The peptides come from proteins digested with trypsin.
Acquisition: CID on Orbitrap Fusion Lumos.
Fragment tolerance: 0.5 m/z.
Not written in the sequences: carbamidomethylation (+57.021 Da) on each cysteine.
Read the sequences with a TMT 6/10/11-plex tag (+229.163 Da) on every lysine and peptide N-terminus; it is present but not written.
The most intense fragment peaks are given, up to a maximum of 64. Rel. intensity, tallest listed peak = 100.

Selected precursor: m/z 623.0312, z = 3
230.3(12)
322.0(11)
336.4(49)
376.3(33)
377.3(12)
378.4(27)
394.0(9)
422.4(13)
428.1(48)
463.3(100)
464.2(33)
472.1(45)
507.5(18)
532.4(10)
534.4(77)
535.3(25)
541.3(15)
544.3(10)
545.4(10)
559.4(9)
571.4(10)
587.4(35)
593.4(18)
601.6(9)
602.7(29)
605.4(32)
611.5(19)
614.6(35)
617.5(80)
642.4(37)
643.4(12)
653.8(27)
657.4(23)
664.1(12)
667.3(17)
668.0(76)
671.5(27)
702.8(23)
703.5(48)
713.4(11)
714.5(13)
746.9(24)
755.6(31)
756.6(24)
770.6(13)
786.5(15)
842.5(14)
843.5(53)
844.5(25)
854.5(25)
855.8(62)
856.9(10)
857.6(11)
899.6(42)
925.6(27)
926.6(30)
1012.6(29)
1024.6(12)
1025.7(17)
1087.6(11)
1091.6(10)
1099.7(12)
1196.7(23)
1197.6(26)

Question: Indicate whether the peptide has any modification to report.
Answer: Negative.

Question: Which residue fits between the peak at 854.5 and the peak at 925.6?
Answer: The observed gap, 71.1, agrees with the residue mass of alanine (A), 71.0.

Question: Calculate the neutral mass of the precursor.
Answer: First m/z − 1.00728, then × 3: 1866.072 Da.

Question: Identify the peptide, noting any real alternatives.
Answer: NVQALVAVGDHASK [99%]

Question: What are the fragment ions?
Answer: 376.3 is y(1) | 534.4 is y(3) | 671.5 is y(4) | 336.4 is y(4) 2+ | 786.5 is y(5) | 394.0 is y(5) 2+ | 843.5 is y(6) | 422.4 is y(6) 2+ | 472.1 is y(7) 2+ | 507.5 is y(8) 2+ | 571.4 is b(3) | 642.4 is b(4) | 755.6 is b(5) | 854.5 is b(6) | 925.6 is b(7) | 1024.6 is b(8) | 1196.7 is b(10) | 667.3 is b(11) 2+ | 532.4 is b(9)-H2O 2+ | 463.3 is y(2) or b(7) 2+ | 377.3 is y(1) M+1 | 535.3 is y(3) M+1 | 643.4 is b(4) M+1 | 844.5 is y(6) M+1